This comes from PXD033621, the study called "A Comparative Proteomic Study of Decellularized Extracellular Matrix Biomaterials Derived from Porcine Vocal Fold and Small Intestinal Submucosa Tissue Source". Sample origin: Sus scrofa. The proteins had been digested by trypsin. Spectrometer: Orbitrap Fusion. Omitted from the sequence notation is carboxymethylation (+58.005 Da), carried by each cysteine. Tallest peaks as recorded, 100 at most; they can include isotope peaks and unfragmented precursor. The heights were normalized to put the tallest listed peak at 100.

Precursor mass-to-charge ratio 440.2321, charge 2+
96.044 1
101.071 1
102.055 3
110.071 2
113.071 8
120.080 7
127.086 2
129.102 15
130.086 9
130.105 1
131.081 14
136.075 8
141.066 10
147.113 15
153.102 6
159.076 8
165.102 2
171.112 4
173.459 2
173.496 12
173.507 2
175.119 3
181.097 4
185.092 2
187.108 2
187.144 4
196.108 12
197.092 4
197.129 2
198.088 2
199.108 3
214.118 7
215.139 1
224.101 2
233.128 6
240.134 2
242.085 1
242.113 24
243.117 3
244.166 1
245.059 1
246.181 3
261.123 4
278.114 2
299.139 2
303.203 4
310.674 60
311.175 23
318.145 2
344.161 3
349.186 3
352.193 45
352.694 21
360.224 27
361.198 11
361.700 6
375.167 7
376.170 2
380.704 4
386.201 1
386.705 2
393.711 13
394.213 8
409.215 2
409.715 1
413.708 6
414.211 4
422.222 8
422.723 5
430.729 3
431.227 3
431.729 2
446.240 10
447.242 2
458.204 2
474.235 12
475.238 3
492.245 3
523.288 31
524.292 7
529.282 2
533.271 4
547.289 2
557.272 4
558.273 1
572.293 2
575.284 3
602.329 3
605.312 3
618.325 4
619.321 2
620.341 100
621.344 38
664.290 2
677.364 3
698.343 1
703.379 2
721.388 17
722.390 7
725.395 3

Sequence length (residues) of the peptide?
Peptide length = 9 residues.

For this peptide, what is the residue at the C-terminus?
Lysine, K.

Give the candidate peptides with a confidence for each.
GTTPYGGVK
Match confidence: 99%

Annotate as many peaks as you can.
y1-H2O+ at 129.102; y1-NH3+ at 130.086; y1-H2O+ isotope at 130.105; a2+ at 131.081; immonium Y at 136.075; b2-H2O+ at 141.066; y1+ at 147.113; b2+ at 159.076; int(TP-CO) at 171.112; int(TP-H2O) at 181.097; int(TP) at 199.108; int(GGV) at 214.118; int(PY-CO) at 233.128; b3-H2O+ at 242.113; b3-H2O+ isotope at 243.117; y2+ at 246.181; int(PY) at 261.123; int(YGG) at 278.114; y3+ at 303.203; y6++ at 310.674; y6++ isotope at 311.175; int(PYG) at 318.145; y7-H2O++ at 352.193; y7-H2O++ isotope at 352.694; y4+ at 360.224; y7++ at 361.198; y7++ isotope at 361.700; int(PYGG) at 375.167; int(PYGG) isotope at 376.170; parent-H2O++ at 431.227; parent-H2O++ isotope at 431.729; int(PYGGV) at 474.235; int(PYGGV) isotope at 475.238; y5+ at 523.288; y5+ isotope at 524.292; y6+ at 620.341; y6+ isotope at 621.344; y7-H2O+ at 703.379; y7+ at 721.388; y7+ isotope at 722.390